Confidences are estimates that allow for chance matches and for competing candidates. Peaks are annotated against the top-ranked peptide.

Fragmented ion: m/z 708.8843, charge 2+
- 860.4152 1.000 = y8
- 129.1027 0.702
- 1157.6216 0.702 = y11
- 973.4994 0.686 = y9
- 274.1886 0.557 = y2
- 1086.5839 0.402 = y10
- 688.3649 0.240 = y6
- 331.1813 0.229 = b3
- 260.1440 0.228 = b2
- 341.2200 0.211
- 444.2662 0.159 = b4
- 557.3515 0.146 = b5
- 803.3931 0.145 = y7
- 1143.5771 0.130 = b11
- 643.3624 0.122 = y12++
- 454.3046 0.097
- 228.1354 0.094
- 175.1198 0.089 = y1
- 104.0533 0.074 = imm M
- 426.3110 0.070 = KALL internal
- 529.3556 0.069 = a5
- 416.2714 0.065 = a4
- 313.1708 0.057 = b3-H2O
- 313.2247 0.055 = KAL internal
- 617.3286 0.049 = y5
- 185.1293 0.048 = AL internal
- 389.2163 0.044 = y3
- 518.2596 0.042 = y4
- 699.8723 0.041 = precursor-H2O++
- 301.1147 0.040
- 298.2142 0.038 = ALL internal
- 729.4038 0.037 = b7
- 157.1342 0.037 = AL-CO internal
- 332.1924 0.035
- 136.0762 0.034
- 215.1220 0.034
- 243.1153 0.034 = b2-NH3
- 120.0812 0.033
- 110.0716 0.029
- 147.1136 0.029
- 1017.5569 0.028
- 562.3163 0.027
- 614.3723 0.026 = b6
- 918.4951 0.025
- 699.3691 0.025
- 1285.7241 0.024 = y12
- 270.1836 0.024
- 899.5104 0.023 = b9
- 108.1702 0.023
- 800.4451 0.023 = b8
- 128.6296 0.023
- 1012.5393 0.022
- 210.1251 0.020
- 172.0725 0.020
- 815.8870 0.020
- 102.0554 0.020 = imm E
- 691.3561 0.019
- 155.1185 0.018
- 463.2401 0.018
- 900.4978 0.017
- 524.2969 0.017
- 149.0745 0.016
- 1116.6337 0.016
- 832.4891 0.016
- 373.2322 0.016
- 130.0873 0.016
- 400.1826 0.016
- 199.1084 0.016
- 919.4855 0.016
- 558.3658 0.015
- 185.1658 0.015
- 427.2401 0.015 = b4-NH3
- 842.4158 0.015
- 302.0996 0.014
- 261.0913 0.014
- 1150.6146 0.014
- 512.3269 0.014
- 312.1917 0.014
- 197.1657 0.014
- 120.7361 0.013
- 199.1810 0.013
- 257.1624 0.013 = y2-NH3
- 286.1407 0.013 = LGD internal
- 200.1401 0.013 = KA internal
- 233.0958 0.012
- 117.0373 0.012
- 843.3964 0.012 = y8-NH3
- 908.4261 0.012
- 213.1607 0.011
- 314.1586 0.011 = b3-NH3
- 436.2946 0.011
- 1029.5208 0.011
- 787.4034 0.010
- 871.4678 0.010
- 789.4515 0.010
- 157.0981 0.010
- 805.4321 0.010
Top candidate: MKALLGDAVEDVR (confident, 99%)
Modified residues: none; Chemical formula: C60H105N17O20S; Calculated mass: 1415.7442 Da; Bonds covered: 12 of 12; Protein match: Chaperone protein HtpG (htpG, Q728G0); Order not fixed by the main ion series: none

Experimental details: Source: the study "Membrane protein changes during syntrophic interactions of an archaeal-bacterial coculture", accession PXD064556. The study covers Nitratidesulfovibrio vulgaris str. Hildenborough and Methanococcus maripaludis S2. The sample: material: whole cells; medium: CCMA medium, anaerobic, 37 °C; time: stationary phase. Protease: trypsin. The instrument was Orbitrap Exploris 480, and the fragmentation method was HCD.